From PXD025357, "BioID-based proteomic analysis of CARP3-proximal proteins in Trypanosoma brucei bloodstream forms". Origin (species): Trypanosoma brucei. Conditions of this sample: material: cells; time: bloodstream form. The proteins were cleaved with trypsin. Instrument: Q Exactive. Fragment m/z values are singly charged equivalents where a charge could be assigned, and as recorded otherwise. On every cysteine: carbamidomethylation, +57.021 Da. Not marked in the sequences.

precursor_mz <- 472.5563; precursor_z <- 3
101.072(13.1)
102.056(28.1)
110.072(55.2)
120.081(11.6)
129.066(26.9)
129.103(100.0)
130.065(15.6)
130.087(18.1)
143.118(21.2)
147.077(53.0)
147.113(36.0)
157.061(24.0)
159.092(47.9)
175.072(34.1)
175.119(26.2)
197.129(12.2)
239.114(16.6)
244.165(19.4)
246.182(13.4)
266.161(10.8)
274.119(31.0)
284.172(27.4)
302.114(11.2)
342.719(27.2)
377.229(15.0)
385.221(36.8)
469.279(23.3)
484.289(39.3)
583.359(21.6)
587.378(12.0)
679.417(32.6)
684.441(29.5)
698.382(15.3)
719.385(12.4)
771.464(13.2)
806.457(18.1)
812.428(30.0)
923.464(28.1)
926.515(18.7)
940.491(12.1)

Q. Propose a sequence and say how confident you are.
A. SSDWQNDVVTHK, near certain

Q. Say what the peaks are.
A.
immonium Q	101.07
immonium H	110.07
y1-18	129.10
y1-17	130.09
a2	147.08
y1	147.11
b2-18	157.06
immonium W	159.09
b2	175.07
internal-TH	239.11
y2-18	266.16
internal-DW-28	274.12
y2	284.17
internal-DW	302.11
y3	385.22
y4	484.29
y5	583.36
y6	698.38
y7	812.43
y8-17	923.46
y8	940.49

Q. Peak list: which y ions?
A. y1, y2, y3, y4, y5, y6, y7 and y8.

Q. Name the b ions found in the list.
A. b2.

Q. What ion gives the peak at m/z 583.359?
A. At m/z 583.359 the ion is y5, which denotes the last 5 residues (VVTHK), charge 1+.